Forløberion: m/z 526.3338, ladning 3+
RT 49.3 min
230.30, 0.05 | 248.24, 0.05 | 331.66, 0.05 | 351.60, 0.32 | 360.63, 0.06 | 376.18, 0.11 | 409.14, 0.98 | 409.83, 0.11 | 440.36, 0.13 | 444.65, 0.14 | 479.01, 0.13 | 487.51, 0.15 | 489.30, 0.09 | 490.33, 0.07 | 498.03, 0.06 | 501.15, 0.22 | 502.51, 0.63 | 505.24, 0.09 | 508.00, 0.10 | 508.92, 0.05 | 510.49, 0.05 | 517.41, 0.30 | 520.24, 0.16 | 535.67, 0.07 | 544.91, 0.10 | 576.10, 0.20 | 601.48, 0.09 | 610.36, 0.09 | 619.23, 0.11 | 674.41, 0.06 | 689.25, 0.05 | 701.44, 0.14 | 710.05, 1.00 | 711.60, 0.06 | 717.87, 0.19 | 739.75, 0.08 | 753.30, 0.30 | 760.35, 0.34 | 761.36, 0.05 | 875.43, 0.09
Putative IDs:
* [TMT6plex]-K[TMT6plex]DDALSLK[TMT6plex] (confident, 99%)
Intensity explained: 43% | Bonds covered: 6 of 7 | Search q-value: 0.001 | Protein's organism: Homo sapiens | Precursor neutral mass: 1575.980 Da
Interpreted peaks: y1 376.18, y2 489.30, y3 576.10, y4 689.25, y5 760.35, y6 875.43, b2(2+) 351.60, b3(2+) 409.14, b4(2+) 444.65, b5(2+) 501.15, b6(2+) 544.91, b7(2+) 601.48, b6-H2O(2+) 535.67, a2 674.41, precursor-H2O(3+) 520.24, y5 iso1 761.36

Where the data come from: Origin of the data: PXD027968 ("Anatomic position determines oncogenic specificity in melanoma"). The sample analysed here came from Homo sapiens. The sample: strain: WM3918; material: melanoma cells; genotype: CRKL overexpression; extract: anti-V5 immunoprecipitation; multiplexed groups: V5-tagged CRKL bait (6 replicates) and untagged CRKL control (5 replicates). The proteins were cleaved with trypsin. Which instrument and fragmentation? Orbitrap Fusion Lumos and CID. Fragments were measured at unit resolution, so match them within 0.5 m/z.